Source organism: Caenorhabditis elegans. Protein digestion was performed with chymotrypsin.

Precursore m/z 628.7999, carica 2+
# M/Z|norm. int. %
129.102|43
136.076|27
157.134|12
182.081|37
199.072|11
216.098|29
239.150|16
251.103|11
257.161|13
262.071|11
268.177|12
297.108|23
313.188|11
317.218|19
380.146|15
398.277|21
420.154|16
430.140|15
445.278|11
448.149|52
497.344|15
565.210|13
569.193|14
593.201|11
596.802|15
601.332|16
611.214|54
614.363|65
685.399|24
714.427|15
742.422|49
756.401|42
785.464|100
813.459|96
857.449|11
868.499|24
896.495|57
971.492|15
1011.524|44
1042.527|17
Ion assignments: {"imm Y": 136.076, "y(1)": 182.081, "b(2)-NH3": 268.177, "y(2)": 297.108, "y(3)-CH4SO": 380.146, "precursor-CH4SO++": 596.802, "b(5)": 614.363, "b(6)": 685.399, "a(7)": 714.427, "b(7)": 742.422, "a(8)": 785.464, "b(8)": 813.459, "b(9)-CH4SO": 896.495, "b(10)-CH4SO": 1011.524}
Top hit: KRLTDAGAM(ox)DY (0.99)
Mods: oxidation on M9
Error: -1.1 ppm
Intensity explained: 52%
Protein match: ATP synthase subunit alpha, mitochondrial (atp-1, Q9XXK1)
Taxon: Caenorhabditis elegans
Precursor neutral mass: 1255.585 Da
Peptide ends: one end was not made by the enzyme
Order not fixed by the main ion series: K1-D5